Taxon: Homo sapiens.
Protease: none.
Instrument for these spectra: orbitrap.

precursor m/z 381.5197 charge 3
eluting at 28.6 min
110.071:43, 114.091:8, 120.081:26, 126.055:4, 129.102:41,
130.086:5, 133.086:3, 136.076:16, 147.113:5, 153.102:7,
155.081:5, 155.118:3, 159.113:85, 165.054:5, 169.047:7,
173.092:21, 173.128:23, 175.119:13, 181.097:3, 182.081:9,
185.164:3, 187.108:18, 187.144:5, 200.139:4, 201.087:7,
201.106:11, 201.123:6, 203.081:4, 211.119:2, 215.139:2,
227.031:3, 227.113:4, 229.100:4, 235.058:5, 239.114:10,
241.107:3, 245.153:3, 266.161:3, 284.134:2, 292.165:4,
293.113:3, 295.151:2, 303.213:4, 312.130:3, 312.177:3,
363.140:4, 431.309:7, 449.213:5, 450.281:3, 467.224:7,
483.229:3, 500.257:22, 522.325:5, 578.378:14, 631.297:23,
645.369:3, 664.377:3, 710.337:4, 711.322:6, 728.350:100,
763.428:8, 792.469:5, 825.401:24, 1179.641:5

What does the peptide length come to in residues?
10 residues long.

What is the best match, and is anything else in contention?
SVMPPMSTHR (0.99)

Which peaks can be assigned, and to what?
- 110.071: Imm-H
- 159.113: a_2
- 175.119: y_1
- 187.108: b_2
- 201.106: internal MP-CO
- 211.119: internal TH-CO
- 229.100: internal MP
- 239.114: internal TH
- 295.151: y_2-NH3
- 312.177: y_2
- 483.229: y_4-NH3
- 500.257: y_4
- 631.297: y_5
- 710.337: y_6-H2O
- 711.322: y_6-NH3
- 728.350: y_6
- 825.401: y_7

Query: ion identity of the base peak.
The peak at m/z 728.350 is assigned to y_6, which represents the last 6 residues (PMSTHR), charge 1+.

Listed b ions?
b2.